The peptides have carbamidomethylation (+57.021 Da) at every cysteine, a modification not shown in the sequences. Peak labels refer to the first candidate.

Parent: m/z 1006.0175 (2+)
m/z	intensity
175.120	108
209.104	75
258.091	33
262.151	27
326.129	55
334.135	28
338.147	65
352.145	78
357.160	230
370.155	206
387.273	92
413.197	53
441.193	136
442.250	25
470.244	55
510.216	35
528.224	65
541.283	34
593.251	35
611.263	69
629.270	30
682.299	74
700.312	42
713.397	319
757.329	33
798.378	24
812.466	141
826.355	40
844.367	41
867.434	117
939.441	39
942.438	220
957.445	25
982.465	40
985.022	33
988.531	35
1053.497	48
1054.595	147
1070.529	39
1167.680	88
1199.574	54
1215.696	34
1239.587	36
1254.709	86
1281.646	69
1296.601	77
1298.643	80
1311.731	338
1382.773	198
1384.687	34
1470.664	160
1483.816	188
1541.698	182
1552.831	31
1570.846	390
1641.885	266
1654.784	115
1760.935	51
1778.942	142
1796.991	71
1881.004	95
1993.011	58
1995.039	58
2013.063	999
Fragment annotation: 175.120: y1; 209.104: int(HA); 352.145: b3-H2O; 370.155: b3; 387.273: y3; 413.197: a4; 441.193: b4; 510.216: b5-H2O; 528.224: b5; 611.263: b6-H2O; 629.270: b6; 682.299: b7-H2O; 700.312: b7; 713.397: y6; 757.329: b8; 812.466: y7; 826.355: b9-H2O; 844.367: b9; 939.441: b10-H2O; 957.445: b10; 1054.595: y9; 1070.529: b11; 1167.680: y10; 1199.574: b12; 1254.709: y11; 1298.643: b13; 1311.731: y12; 1382.773: y13; 1483.816: y14; 1552.831: y15-H2O; 1570.846: y15; 1641.885: y16; 1760.935: y17-H2O; 1778.942: y17
Suggested sequence: MTHASTAGSLLEVPNDLVR
Probability correct: 99%
Elemental formula: C85H143N25O29S; Error: +0.0 ppm; Bond coverage: 14 of 18; Source protein: Cystathionine gamma-synthase (metB1, A0ABY3YZB0); Position in protein: 348-366; Taxon: Streptomyces rimosus; Measured neutral mass: 2010.020 Da; Residues the ladder does not order: M1-T2, P14-D16, L17-V18

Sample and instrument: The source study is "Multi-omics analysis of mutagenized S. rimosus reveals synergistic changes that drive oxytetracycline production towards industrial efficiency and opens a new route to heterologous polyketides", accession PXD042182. The sample was prepared from Streptomyces rimosus subsp. rimosus. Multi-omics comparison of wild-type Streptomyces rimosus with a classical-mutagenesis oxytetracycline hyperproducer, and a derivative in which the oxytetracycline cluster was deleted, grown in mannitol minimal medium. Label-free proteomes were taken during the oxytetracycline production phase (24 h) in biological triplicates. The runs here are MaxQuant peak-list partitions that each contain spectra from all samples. Sample details: material: cells. Digestion: trypsin. The experiment used Q Exactive HF as its mass spectrometer. Fragment m/z values are singly charged equivalents where a charge could be assigned, and as recorded otherwise.